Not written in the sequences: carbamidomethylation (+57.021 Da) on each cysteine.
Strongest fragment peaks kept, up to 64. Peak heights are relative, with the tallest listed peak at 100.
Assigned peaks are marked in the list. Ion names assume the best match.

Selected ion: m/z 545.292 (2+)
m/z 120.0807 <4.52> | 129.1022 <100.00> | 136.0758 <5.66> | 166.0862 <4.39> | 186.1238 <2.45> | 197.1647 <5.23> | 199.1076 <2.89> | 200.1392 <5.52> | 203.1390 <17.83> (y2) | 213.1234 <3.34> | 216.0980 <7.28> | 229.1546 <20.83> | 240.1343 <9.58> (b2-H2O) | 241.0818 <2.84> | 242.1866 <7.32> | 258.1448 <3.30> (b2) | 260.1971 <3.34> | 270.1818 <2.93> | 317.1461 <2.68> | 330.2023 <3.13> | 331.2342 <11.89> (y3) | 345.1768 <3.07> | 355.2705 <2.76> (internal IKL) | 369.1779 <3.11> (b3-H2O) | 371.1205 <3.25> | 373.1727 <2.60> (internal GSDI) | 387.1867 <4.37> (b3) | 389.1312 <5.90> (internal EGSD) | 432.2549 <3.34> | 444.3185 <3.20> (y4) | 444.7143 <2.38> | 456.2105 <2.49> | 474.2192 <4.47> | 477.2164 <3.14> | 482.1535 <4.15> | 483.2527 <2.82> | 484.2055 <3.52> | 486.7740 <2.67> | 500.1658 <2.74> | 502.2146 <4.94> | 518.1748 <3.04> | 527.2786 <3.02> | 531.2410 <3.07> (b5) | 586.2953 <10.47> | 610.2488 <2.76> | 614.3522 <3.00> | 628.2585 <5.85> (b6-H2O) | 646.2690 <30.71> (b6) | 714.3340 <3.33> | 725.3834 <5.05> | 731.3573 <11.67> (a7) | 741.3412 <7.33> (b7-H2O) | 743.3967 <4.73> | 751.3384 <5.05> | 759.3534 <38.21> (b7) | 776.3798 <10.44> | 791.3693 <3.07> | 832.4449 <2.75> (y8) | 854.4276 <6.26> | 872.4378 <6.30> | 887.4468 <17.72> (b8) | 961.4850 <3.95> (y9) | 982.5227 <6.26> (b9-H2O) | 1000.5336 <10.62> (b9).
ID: KEEGSDIKLA
Estimated confidence: secure
Other candidates: none found
Theoretical neutral mass: 1088.5714 Da
Share of listed intensity explained: 41%
Bonds covered: 8 of 9
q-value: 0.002
Source protein: Protein disulfide-isomerase 1 (pdi-1, Q17967)
Location: 70-79
Protein's organism: Caenorhabditis elegans
Precursor neutral mass: 1088.569 Da
Residues the ladder does not order: G4-S5

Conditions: Taxon: Caenorhabditis elegans. Sample details: strain: syp-4::ha(ie29); gfp::cosa-1(meIs8); genotype: HA-tagged SYP-4, GFP-tagged COSA-1; material: meiotic nuclei from germline; time: young adult (48 hours after L1); medium: peptone-enriched nematode growth medium with E. coli OP50; treatment: bait: anti-HA antibody (SYP-4::HA); extract: anti-HA immunoprecipitation, in-gel digestion. The protease used was chymotrypsin.